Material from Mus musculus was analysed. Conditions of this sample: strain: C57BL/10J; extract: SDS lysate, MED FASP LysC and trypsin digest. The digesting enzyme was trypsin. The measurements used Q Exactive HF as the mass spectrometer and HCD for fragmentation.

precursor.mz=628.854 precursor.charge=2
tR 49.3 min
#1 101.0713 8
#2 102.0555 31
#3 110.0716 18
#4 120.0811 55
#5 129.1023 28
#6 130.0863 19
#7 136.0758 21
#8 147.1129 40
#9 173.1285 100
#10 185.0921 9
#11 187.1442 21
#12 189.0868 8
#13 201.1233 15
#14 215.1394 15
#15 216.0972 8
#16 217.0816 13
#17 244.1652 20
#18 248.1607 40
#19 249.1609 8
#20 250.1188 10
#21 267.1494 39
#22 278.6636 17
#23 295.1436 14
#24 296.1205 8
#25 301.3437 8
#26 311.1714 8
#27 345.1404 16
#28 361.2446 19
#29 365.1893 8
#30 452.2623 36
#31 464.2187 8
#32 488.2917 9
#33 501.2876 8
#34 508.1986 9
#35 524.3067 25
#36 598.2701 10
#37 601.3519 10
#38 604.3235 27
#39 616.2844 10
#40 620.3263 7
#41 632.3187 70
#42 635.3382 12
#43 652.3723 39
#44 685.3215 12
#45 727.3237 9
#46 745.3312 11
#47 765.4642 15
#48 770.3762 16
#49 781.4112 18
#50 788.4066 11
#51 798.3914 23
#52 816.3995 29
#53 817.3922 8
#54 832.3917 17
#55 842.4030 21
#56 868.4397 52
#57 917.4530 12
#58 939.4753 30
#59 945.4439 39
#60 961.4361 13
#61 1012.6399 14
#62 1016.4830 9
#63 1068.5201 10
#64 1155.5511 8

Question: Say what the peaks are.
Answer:
  147.1129 y1 +K
  452.2623 y4 +PAH
  652.3723 y6 +TV
  765.4642 y7 +L
  215.1394 b2 +IT
  129.1023 y1-H2O
  130.0863 y1-NH3
  311.1714 b3-H2O
  187.1442 a2
  110.0716 immonium H
  136.0758 immonium Y

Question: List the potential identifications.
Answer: ITNYLTVPAHK (confidence 99%)

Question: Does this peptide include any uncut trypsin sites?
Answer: Missed cleavages: none.

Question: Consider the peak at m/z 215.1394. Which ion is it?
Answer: That peak, m/z 215.1394, is b2: the first 2 residues (IT), charge 1+.

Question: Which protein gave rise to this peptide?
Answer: Sodium/hydrogen exchanger 1 (Slc9a1, Q61165), residues 684 to 694.

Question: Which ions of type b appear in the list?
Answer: b2.